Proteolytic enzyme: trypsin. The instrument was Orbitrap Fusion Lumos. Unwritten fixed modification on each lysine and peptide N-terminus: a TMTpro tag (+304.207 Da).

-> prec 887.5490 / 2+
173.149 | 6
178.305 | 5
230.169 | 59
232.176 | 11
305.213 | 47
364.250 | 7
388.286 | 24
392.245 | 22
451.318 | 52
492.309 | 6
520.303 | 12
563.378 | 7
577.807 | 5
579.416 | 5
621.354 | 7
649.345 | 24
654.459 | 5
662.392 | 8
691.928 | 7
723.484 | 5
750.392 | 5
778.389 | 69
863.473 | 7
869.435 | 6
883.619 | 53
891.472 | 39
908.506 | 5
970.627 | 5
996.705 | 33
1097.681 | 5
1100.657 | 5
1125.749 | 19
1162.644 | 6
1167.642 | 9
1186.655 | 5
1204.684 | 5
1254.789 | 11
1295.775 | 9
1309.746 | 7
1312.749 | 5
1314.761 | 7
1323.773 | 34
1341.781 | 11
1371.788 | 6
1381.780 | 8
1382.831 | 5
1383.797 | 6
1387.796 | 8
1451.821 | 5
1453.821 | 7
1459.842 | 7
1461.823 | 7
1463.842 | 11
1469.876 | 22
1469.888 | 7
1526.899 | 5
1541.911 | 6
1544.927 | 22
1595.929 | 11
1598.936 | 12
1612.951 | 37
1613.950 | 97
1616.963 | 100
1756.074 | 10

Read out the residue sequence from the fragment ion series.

Precursor neutral mass is 1773.083 Da (m/z 887.5490, charge state 2+).

The y ladder begins at 19.018 (water plus a proton) and is read from the C-terminus:
y1 451.318: +432.300 = K(+304.21)
y2 883.619: +432.301 = K(+304.21)
y3 996.705: +113.086 = L/I
y4 1125.749: +129.044 = E
y5 1254.789: +129.040 = E
The last y ion falls 519.30 short of MH+, which corresponds to a gap that could be N + T, or Q + S, after taking off the terminal +304.21

b ions in order from the N-terminus, measured from a proton (1.007):
b1 392.245: +391.238 = S with the terminal +304.21
b2 520.303: +128.058 = Q
b3 649.345: +129.042 = E
b4 778.389: +129.044 = E
b5 891.472: +113.083 = L/I
b6 1323.773: +432.301 = K(+304.21)
From the last b ion to the whole peptide (MH+ - H2O): 432.31 = K(+304.21)

The peptide assignment is SQEEIKK, for which the calculated mass is 1773.082 Da. These steps cannot tell L from I.

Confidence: 85%
Other contenders: SQEELKK, probability 10%
Matched peaks, taking the likeliest candidate:
| m/z | ion |
|---|---|
| 305.213 | tag ion |
| 364.250 | a1 |
| 392.245 | b1 |
| 451.318 | y1 |
| 492.309 | a2 |
| 520.303 | b2 |
| 563.378 | y4(2+) |
| 621.354 | a3 |
| 649.345 | b3 |
| 662.392 | b6(2+) |
| 691.928 | y6(2+) |
| 750.392 | a4 |
| 778.389 | b4 |
| 863.473 | a5 |
| 883.619 | y2 |
| 891.472 | b5 |
| 996.705 | y3 |
| 1125.749 | y4 |
| 1254.789 | y5 |
| 1295.775 | a6 |
| 1323.773 | b6 |